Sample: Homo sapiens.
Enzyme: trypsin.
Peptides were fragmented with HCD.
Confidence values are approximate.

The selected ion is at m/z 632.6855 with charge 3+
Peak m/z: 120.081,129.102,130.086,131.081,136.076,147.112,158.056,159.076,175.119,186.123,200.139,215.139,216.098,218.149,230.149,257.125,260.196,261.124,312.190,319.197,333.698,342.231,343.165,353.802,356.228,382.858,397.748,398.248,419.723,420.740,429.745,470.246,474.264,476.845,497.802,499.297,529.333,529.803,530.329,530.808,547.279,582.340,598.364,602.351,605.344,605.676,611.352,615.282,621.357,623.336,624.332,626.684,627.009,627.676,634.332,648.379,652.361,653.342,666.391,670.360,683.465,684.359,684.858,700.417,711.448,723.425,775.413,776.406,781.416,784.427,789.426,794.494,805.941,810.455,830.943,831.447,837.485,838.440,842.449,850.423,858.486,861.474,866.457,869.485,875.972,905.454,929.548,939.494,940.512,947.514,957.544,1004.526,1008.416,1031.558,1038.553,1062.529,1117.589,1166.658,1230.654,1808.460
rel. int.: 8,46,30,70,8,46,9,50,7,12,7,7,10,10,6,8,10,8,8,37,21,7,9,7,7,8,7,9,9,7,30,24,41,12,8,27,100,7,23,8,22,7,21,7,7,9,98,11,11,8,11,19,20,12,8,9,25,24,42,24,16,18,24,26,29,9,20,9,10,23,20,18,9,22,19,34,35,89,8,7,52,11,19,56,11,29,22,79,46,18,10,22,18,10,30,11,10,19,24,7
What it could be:
* TAGIRVIM[+15.9949]VTGDHPITAK, probability 0.80
* TGAIRVIM[+15.9949]VTGDHPITAK, probability 0.20
The order of two neighbouring residues is in doubt.
Peaks accounted for, assuming the first: y5 (529.333) | precursor-CH4SO+++ (611.352) | y8 (838.440) | y9 (939.494) | int(TG-CO) (131.081) | b8 (858.486) | int(TG) (159.076) | y1 (147.112) | y1-H2O (129.102) | y6 (666.391) | y3 (319.197) | b16-H2O++ iso1 (831.447) | y10 (1038.553) | b8++ (429.745) | y1-NH3 (130.086) | b7 (711.448) | b5 (499.297) | y9++ (470.246) | b13++ iso1 (684.858) | b12 (1230.654) | y6++ (333.698) | b6 (598.364) | precursor-NH3+++ (627.009) | b15++ (789.426) | precursor-H2O+++ (626.684) | b16-H2O++ (830.943) | b17-H2O++ (866.457) | b13++ (684.359) | b9 (957.544) | y2 (218.149) | y7 (781.416) | y8++ (419.723) | int(AGIR) (398.248) | y6-H2O (648.379) | int(IM[+15.9949]) (261.124) | int(PIT) (312.190) | int(IT) (215.139) | b7++ (356.228) | b10++ (529.803) | b8-H2O++ (420.740) | y2-H2O (200.139)